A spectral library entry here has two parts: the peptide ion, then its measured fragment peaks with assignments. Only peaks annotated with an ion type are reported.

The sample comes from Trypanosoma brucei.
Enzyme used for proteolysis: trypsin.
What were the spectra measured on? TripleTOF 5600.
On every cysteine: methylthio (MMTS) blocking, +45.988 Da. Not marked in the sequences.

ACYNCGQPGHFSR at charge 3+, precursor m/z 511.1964
{136.077, 165} = imm Y
{193.048, 135} = a2
{221.041, 97} = b2
{264.047, 51} = internal NC
{278.112, 110} = internal YN
{335.087, 36} = internal CGQ
{350.682, 163} = y6^2
{384.105, 73} = b3
{406.200, 37} = y7-17^2
{409.219, 57} = y3
{427.113, 35} = internal CYN
{437.849, 118} = y11^3
{443.218, 90} = y8^2
{449.126, 46} = internal NCGQ
{505.515, 48} = precursor-17^3
{517.717, 237} = y9^2
{546.273, 88} = y4
{566.227, 75} = y10-17^2
{574.737, 375} = y10^2
{603.303, 89} = y5
{647.757, 43} = y11-17^2
{656.271, 722} = y11^2
{683.319, 35} = y6-17
{700.350, 999} = y6
{730.768, 131} = y12^2
{885.431, 143} = y8
{1034.427, 85} = y9
Confidence: 99%

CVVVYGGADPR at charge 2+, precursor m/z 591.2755
{136.073, 14} = imm Y
{171.152, 19} = internal VV-28
{175.120, 27} = y1
{199.147, 24} = internal VV
{221.079, 190} = a2
{249.075, 365} = b2
{255.148, 23} = y2-17
{272.173, 823} = y2
{273.172, 32} = y2 M+1
{301.119, 14} = internal GGAD
{348.142, 459} = b3
{368.172, 19} = y7^2
{387.199, 22} = y3
{417.711, 19} = y8^2
{419.215, 59} = a4
{447.210, 234} = b4
{458.241, 16} = y4
{467.243, 62} = y9^2
{515.264, 82} = y5
{572.277, 576} = y6
{582.276, 46} = precursor-18^2
{610.269, 112} = b5
{667.302, 34} = b6
{724.312, 16} = b7
{735.339, 999} = y7
{795.354, 35} = b8
{834.412, 496} = y8
{910.381, 75} = b9
{933.475, 322} = y9
Confidence: 99%

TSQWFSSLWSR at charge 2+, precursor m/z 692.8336
{120.079, 39} = imm F
{262.151, 67} = y2
{299.136, 79} = b3-18
{317.145, 99} = b3
{448.232, 143} = y3
{475.232, 52} = a4
{503.227, 178} = b4
{561.313, 72} = y4
{648.349, 205} = y5
{650.298, 66} = b5
{718.351, 39} = y6-17
{735.378, 596} = y6
{864.438, 50} = y7-18
{882.446, 999} = y7
{1068.520, 870} = y8
{1178.578, 136} = y9-18
{1179.565, 45} = y9-17
{1196.579, 82} = y9
Confidence: 99%